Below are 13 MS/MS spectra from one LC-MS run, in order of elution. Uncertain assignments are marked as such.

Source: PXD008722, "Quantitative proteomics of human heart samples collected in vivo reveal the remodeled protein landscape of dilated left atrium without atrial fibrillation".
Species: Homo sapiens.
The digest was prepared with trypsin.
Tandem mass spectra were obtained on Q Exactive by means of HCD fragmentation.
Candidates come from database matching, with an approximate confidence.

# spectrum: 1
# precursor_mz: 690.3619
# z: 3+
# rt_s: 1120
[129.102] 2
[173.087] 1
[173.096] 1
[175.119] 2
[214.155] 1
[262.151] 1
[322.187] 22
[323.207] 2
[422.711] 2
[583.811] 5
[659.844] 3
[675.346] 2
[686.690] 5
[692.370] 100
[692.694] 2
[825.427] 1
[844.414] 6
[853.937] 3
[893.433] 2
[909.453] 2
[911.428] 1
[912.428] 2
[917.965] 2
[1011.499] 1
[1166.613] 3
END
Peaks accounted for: b17-H2O^2 (909.45); y1 (175.12)
Interpretation: KLTGLPGDESPVVMHHHGR via the M+2 peak, about even

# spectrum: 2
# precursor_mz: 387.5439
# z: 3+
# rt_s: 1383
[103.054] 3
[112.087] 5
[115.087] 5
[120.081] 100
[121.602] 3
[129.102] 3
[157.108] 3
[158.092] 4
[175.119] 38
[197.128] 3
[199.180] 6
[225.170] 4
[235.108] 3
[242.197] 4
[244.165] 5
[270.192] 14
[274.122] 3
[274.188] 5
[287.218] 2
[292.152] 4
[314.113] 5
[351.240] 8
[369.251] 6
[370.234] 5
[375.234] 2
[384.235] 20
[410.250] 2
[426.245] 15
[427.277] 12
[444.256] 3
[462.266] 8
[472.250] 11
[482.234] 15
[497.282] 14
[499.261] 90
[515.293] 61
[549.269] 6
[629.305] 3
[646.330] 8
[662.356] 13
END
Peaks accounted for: imm(F) (120.08); b4 (499.26); y5 (515.29); y1 (175.12); b3 (384.24); b4-NH3 (482.23); y4-H2O (426.25); y5-H2O (497.28); b2 (270.19); y6 (662.36); b5 (646.33); y2 (274.19); imm(R-NH3) (112.09); y1-NH3 (158.09); a2 (242.20); b5-NH3 (629.31); y4 (444.26); y1-H2O (157.11); y3 (375.23)
Interpretation: RLNDFAS(-18.01)TVR, more likely than not; alternatively RLNDFAST(-18.01)VR, less likely
The site of the modification is ambiguous.

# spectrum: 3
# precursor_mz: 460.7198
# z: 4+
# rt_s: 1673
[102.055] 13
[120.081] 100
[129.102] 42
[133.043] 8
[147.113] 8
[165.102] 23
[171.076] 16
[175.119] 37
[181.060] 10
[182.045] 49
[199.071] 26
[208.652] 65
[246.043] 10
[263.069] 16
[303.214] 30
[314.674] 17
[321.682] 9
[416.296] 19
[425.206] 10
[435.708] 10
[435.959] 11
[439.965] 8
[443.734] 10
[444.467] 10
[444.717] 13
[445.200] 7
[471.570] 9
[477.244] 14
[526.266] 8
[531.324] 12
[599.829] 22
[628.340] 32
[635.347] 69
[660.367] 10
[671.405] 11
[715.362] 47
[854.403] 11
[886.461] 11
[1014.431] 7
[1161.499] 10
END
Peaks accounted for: imm(F) (120.08); y11^2 (635.35); y3^2 (208.65); y12^2 (715.36); y1 (175.12); y2 (303.21); b2-CH4SO (199.07); y10^2 (599.83); y3 (416.30); b2 (263.07); y12^3 (477.24); precursor-CH4SO^4 iso1 (444.72); imm(E) (102.06); y4 (531.32); y7 (886.46); y7^2 (443.73); precursor-CH4SO^4 (444.47); y5 (660.37); y5-H2O^2 (321.68); imm(C(cam)) (133.04); y13^3 (526.27); internal-C(+57.02)AGR (445.20)
Interpretation: DM(+15.99)FC(+57.02)AGRVPEEDLKR via the M+1 peak, almost certain

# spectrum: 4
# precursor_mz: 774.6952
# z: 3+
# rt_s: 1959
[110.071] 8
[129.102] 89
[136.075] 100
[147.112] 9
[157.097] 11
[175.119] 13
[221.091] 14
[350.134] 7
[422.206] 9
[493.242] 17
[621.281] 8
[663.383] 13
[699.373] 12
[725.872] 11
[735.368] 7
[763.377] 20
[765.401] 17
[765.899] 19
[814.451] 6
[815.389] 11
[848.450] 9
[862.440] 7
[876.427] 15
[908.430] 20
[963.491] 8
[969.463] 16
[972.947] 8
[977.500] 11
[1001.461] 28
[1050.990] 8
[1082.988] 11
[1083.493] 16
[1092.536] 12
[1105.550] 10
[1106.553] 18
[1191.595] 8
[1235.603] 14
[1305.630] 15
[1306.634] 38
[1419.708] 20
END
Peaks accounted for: imm(Y) (136.08); a2 (129.10); y19^2 (1001.46); y7 (763.38); y17^2 (908.43); y4 (493.24); y20^2 iso1 (1083.49); y19-CH4SO^2 (969.46); y17-CH4SO^2 (876.43); internal-YG (221.09); y7-CH4SO (699.37); y10 (1092.54); b2 (157.10); y20^2 (1082.99); y15^2 (815.39); y3 (422.21); y1 (147.11); imm(H) (110.07); y9 (963.49); y18^2 (972.95); y11 (1191.60); y20-CH4SO^2 (1050.99); internal-YGE (350.13); y8 (862.44)
Interpretation: GVYGEGESVDHVETVGNVAM(+15.99)QK via the M+1 peak, almost certain

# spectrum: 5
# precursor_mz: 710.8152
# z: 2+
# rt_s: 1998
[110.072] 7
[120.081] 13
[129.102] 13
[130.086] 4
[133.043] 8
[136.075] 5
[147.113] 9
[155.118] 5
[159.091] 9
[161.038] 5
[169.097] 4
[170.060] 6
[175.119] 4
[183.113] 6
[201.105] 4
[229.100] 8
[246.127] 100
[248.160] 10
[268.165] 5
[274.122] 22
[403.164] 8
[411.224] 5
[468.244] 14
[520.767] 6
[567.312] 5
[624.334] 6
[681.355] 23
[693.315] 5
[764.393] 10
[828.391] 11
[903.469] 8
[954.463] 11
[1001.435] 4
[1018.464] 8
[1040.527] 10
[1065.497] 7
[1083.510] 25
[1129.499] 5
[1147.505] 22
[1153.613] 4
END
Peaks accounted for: a2 (246.13); y10-CH4SO (1083.51); y7 (681.36); b2 (274.12); y10 (1147.51); y4 (468.24); y1-H2O (129.10); y9-CH4SO (954.46); y8 (828.39); y2 (248.16); y8-CH4SO (764.39); y1 (147.11); imm(W) (159.09); a1 (133.04); b3 (403.16); y9 (1018.46); y6 (624.33); y10-H2O (1129.50); imm(Y) (136.08); y3 (411.22); y5 (567.31); y1-NH3 (130.09); y9-NH3 (1001.44)
Interpretation: C(+57.02)IEW(+3.99)M(+15.99)GGVGYTK, highly likely

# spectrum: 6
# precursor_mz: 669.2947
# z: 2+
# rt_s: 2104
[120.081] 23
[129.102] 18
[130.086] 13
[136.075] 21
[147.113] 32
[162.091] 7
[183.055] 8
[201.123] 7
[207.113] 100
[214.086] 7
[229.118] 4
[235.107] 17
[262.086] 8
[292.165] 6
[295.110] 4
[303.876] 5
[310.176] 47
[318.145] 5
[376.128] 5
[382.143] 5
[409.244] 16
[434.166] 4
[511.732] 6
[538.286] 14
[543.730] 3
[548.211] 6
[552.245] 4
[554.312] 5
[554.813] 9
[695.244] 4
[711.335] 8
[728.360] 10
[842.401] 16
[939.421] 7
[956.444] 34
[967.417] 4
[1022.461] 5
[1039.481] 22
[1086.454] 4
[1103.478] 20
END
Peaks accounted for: a2 (207.11); y2 (310.18); y7 (956.44); y1 (147.11); imm(F) (120.08); y8-CH4SO (1039.48); imm(Y) (136.08); y8 (1103.48); y1-H2O (129.10); b2 (235.11); y6 (842.40); y3 (409.24); y4 (538.29); y1-NH3 (130.09); y5 (728.36); internal-M(+15.99)N (262.09); y5-NH3 (711.34); y7-NH3 (939.42); internal-EV-CO (201.12); internal-NNW(+3.99)E (548.21); y2-H2O (292.17); internal-M(+15.99)NN (376.13); b3 (382.14); b3-CH4SO (318.15); internal-NW(+3.99)E (434.17); internal-FM(+15.99) (295.11); y8^2 (552.25); internal-EV (229.12); y8-NH3 (1086.45); y8-NH3^2 (543.73)
Interpretation: SFM(+15.99)NNW(+3.99)EVYK, highly likely

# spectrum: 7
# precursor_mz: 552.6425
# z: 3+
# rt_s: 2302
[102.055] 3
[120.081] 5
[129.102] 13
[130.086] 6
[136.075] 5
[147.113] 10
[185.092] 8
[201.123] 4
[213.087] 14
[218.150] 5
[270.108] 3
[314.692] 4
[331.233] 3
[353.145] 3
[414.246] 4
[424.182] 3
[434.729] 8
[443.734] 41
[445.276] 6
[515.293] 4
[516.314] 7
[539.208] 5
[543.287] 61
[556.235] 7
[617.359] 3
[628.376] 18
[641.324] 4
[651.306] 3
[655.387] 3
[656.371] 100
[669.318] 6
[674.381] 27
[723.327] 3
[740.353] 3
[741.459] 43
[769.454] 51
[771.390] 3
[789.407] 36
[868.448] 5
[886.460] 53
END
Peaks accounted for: b6 (656.37); b5 (543.29); y9 (886.46); b7 (769.45); a7 (741.46); y9^2 (443.73); y8 (789.41); y7 (674.38); a6 (628.38); internal-PD (213.09); y1-H2O (129.10); y1 (147.11); internal-PD-CO (185.09); y9-H2O^2 (434.73); internal-PDGTAN (556.24); y5 (516.31); y4 (445.28); y1-NH3 (130.09); y2 (218.15); y9-H2O (868.45); y2-NH3 (201.12); a5 (515.29); b4 (414.25); imm(E) (102.06); y6 (617.36); internal-PDG (270.11); y3 (331.23)
Interpretation: SRAVELLPDGTANLAK via the M+1 peak, almost certain

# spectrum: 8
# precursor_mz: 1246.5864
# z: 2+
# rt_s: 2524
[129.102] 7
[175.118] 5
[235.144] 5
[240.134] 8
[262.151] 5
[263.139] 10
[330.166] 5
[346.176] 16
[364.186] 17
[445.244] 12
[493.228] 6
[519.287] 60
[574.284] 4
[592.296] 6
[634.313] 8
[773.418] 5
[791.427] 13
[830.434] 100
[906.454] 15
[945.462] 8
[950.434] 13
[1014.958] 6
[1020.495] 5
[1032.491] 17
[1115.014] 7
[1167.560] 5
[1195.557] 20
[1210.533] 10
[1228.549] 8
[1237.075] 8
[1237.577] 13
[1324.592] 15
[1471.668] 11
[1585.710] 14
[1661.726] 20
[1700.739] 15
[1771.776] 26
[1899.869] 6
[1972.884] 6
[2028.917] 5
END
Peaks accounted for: y8 (830.43); y5 (519.29); y16 (1771.78); b14 (1661.73); y11 (1195.56); b3 (364.19); y10 (1032.49); b3-H2O (346.18); y12 (1324.59); y15 (1700.74); b8 (906.45); y14 (1585.71); precursor-NH3^2 (1237.58); y17^2 (950.43); b7 (791.43); b4-H2O (445.24); y13 (1471.67); b2 (263.14); y9 (945.46); y6 (634.31); precursor-H2O^2 (1237.08); y20^2 (1115.01); b17 (1972.88); y18^2 (1014.96); y17 (1899.87); internal-YTVE (493.23); b5 (592.30); y2 (262.15); y1 (175.12); b9 (1020.50); a2 (235.14); b7-H2O (773.42); y18 (2028.92); internal-TVE (330.17); b10 (1167.56); b5-H2O (574.28)
Interpretation: VYTVEKADNFEYSDPVDGSISR via the M+1 peak, almost certain

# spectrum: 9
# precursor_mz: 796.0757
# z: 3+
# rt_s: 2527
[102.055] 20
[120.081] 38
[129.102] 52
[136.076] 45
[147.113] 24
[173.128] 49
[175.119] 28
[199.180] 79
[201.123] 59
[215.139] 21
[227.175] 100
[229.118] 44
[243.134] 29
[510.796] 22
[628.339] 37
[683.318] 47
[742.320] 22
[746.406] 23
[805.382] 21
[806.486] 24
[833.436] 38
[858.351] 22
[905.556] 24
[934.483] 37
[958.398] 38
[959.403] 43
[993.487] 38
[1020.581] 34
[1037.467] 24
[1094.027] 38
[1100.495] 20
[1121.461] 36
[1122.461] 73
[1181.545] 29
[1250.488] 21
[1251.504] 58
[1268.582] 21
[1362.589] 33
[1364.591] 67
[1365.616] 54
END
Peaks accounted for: y1-H2O (129.10); y14^2 (683.32); y9 (833.44); y10 (934.48); b10 (1020.58); y12 (1181.55); b8 (806.49); b9 (905.56); y1 (147.11); y8 (746.41); b10^2 (510.80); y13 (1268.58)
Interpretation: GHKLSVLAVDPSSC(+57.02)TSGGSLLGDK via the M+1 peak, highly likely

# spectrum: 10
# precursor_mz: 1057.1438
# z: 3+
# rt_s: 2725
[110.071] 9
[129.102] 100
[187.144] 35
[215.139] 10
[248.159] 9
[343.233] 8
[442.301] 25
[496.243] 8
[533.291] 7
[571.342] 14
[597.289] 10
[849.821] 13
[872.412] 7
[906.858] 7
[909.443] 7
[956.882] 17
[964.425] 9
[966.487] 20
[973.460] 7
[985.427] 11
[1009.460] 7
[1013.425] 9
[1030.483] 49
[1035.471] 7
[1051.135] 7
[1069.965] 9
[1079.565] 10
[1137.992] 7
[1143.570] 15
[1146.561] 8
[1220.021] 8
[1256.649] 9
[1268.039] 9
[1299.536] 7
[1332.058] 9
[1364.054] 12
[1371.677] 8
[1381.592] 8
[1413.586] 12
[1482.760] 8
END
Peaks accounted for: y1-H2O (129.10); y9 (1030.48); a2 (187.14); b4 (442.30); y9-CH4SO (966.49); b16^2 (956.88); y10 (1143.57); b5 (571.34); y23^2 (1364.05); y24^2 (1413.59); y25^3 (985.43); b2 (215.14); y10-CH4SO (1079.57); y5 (597.29); y11 (1256.65); y23-CH4SO^2 (1332.06); imm(H) (110.07); b18^2 (1069.97); b17^2 (1013.43); y2 (248.16); y4 (496.24); y12 (1371.68); b3 (343.23); y24-CH4SO^2 (1381.59); y22^2 (1299.54); precursor-CH4SO^3 (1035.47); precursor-NH3^3 (1051.14); y8 (973.46); y5-CH4SO (533.29); y7 (872.41); y20^2 (1137.99); b8 (1009.46)
Interpretation: TIKVEC(+57.02)YDYDNDGSHDLIGTFQTTM(+15.99)TK via the M+1 peak, almost certain

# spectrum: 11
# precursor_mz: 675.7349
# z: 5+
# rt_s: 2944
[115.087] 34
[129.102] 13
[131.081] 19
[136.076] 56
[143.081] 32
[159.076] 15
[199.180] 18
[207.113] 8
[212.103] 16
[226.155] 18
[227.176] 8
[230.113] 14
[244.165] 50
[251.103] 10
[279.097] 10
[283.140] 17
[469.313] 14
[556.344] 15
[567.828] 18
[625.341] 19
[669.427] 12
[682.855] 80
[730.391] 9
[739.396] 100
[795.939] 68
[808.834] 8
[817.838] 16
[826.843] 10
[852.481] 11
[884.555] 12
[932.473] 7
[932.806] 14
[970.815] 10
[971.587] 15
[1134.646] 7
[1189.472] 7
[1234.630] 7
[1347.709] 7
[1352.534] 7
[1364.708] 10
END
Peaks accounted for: y13^2 (739.40); y12^2 (682.86); y14^2 (795.94); imm(Y) (136.08); y2 (244.17); a2 (115.09); b2 (143.08); y11^2 (625.34); internal-AS-CO (131.08); internal-LL-CO (199.18); y2-H2O (226.16); y10^2 (567.83); b4-H2O (283.14); b3-H2O (212.10); y5 (556.34); internal-AS (159.08); y9 (971.59); y26^3 iso1 (932.81); y4 (469.31); b3 (230.11); y1-H2O (129.10); y6 (669.43); y8 (884.56); y15^2 (852.48); b17-H2O^2 (826.84); internal-YS (251.10); y27^3 (970.82); internal-YD (279.10); y12 (1364.71); y13-H2O^2 (730.39); internal-LL (227.18); y10 (1134.65); y26^3 (932.47)
Interpretation: AASAYDYGSSHGLTDSSLLLDDYSSKLSPKPK via the M+1 peak, almost certain

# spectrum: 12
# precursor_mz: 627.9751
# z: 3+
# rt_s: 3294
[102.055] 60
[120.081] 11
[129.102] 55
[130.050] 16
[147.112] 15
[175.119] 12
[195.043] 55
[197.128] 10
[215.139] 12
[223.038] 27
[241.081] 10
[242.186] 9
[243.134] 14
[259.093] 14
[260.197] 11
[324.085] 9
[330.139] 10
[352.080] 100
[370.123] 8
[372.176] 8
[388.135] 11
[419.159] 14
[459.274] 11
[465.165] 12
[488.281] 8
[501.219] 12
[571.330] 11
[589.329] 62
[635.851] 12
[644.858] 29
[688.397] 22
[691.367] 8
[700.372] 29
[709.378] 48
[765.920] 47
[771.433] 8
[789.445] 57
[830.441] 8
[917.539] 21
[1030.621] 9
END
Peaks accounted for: b3 (352.08); y5 (589.33); imm(E) (102.06); y7 (789.45); y1-H2O (129.10); a2 (195.04); y12^2 (709.38); y13^2 (765.92); y12-H2O^2 (700.37); y11^2 (644.86); b2 (223.04); y6 (688.40); y8 (917.54); y1 (147.11); internal-EL (243.13); internal-EE (259.09); internal-EL-CO (215.14); b4 (465.17); internal-ELEE (501.22); y11-H2O^2 (635.85); y8^2 (459.27); y2 (260.20); internal-EEE (388.14); internal-TNN (330.14); internal-EE-H2O (241.08); a3 (324.09); y2-H2O (242.19); y9 (1030.62); internal-EEE-H2O (370.12); y4 (488.28); y14^2 (830.44); internal-ELE (372.18); y7-H2O (771.43)
Interpretation: C(+47.98)AELEEELKTVTNNLK, highly likely

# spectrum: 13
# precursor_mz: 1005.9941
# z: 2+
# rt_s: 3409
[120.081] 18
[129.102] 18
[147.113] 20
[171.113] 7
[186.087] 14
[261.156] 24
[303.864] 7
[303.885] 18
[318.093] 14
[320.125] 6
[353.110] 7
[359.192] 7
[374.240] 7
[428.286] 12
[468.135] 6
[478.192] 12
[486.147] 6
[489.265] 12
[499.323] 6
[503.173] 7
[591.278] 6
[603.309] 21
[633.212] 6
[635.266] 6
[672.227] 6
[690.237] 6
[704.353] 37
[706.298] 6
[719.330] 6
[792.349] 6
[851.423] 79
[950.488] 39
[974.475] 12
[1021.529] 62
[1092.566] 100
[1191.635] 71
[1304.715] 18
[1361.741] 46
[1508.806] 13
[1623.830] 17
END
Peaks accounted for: y10 (1092.57); y7 (851.42); y11 (1191.64); y9 (1021.53); y13 (1361.74); y8 (950.49); y6 (704.35); y2 (261.16); y5 (603.31); y1 (147.11); y1-H2O (129.10); y12 (1304.72); imm(F) (120.08); y15 (1623.83); b2 (186.09); internal-N(+0.98)SD (318.09); y14 (1508.81); internal-FTND (478.19); y4 (489.27); b5 (503.17); internal-GL (171.11); y3 (374.24); b7-NH3 (690.24); b5-NH3 (486.15); b6-NH3 (633.21); internal-DFG (320.13)
Interpretation: ANN(+0.98)SDFGLVAAVFTNDINK, highly likely; alternatively AN(+0.98)NSDFGLVAAVFTNDINK, less likely
The site of the modification is ambiguous.